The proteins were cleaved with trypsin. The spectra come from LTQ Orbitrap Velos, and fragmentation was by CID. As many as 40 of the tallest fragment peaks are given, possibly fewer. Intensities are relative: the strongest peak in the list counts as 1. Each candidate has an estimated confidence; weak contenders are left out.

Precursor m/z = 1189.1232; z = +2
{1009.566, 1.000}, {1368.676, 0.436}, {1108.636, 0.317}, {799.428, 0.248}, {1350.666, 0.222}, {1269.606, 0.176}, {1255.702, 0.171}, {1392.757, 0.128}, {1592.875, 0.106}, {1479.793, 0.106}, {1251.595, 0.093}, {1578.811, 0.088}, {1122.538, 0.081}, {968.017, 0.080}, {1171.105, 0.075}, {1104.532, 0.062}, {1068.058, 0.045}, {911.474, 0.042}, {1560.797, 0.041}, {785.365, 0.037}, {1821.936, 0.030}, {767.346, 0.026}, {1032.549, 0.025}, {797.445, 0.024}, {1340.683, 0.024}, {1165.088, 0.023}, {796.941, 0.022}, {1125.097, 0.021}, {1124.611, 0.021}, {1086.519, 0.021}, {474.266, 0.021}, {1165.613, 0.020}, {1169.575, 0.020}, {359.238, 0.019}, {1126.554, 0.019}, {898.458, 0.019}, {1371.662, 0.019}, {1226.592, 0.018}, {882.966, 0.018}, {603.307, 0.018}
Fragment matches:
359.238: y3
474.266: y4
603.307: y5
785.365: b8
796.941: y14++
797.445: y14++ M+1
799.428: y7
882.966: y16++
898.458: b9
911.474: y17++
968.017: y18++
1009.566: y9
1032.549: y19++
1068.058: y20++
1104.532: b11-H2O
1108.636: y10
1122.538: b11
1251.595: b12-H2O
1255.702: y11
1269.606: b12
1340.683: a13
1350.666: b13-H2O
1368.676: b13
1392.757: y12
1479.793: y13
1560.797: b15-H2O
1578.811: b15
1592.875: y14
1821.936: y17
Interpretation: EIAELGGDLSHFVPLPVEDALR
P(correct): 99%
Alternatives: none close
PTMs: none
Error: -0.3 ppm
Intensity explained: 93%
Bond coverage: 15 of 21
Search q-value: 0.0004
Precursor neutral mass: 2376.232 Da